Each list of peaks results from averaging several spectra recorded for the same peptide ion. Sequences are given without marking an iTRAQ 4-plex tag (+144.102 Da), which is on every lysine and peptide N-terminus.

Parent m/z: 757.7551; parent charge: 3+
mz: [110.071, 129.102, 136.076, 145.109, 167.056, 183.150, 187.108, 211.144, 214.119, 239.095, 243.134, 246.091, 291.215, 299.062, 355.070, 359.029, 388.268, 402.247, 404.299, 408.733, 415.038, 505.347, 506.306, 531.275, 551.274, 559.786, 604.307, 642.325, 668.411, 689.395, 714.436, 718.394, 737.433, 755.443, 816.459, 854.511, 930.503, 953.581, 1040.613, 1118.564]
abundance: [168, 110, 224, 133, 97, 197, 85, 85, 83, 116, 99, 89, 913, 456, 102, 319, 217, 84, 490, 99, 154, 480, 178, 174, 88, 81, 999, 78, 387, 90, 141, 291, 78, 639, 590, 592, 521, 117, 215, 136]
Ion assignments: {"imm(Y)": 136.076, "whole tag": 145.109, "int SV": 187.108, "int VN": 214.119, "int NM": 246.091, "y1": 291.215, "b3": 402.247, "y2": 404.299, "y3": 505.347, "b5": 604.307, "y4": 668.411, "y5-H2O": 737.433, "y5": 755.443, "b7": 816.459, "y6": 854.511, "b8": 930.503, "y7": 953.581, "y8": 1040.613, "b10": 1118.564}
Best match: VASSDLVNMGISVVSYTLK (0.99)
PTMs: only the fixed ones | Calculated mass: 2270.2436 Da | Intensity explained: 67% | Residues whose order the peaks leave open: V1-S3, S4-D5, L6-V7, M9-G10

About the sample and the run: The sample comes from Plasmodium falciparum. The spectra were recorded with HCD fragmentation.